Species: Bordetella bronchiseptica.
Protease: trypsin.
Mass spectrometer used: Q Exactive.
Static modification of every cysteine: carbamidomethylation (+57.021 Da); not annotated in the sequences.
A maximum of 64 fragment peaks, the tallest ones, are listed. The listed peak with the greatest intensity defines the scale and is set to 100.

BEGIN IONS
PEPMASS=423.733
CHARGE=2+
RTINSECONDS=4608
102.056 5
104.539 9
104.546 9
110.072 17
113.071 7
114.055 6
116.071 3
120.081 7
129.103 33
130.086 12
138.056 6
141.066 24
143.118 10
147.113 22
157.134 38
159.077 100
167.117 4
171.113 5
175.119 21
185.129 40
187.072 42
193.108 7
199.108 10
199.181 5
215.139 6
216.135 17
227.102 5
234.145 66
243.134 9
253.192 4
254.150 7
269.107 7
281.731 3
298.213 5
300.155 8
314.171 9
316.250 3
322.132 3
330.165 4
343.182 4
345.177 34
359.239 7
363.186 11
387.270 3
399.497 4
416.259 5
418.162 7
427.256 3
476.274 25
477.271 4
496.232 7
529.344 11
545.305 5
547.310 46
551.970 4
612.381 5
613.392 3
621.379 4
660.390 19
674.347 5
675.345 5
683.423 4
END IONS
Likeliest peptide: DALALESK (99%)
Modified residues: none; Cleavages seen: 6 of 7; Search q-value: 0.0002; Species: Bordetella bronchiseptica
What each peak is: 102.06 [Imm-E], 129.10 [y1-H2O], 130.09 [y1-NH3], 147.11 [y1], 157.13 [internal AL-CO], 159.08 [a2], 185.13 [internal AL], 187.07 [b2], 215.14 [internal LE-CO], 216.14 [y2-H2O], 234.15 [y2], 243.13 [internal LE], 298.21 [internal LAL], 300.16 [b3], 314.17 [internal ALE], 330.17 [internal LES], 345.18 [y3-H2O], 363.19 [y3], 427.26 [internal LALE], 476.27 [y4], 547.31 [y5], 660.39 [y6]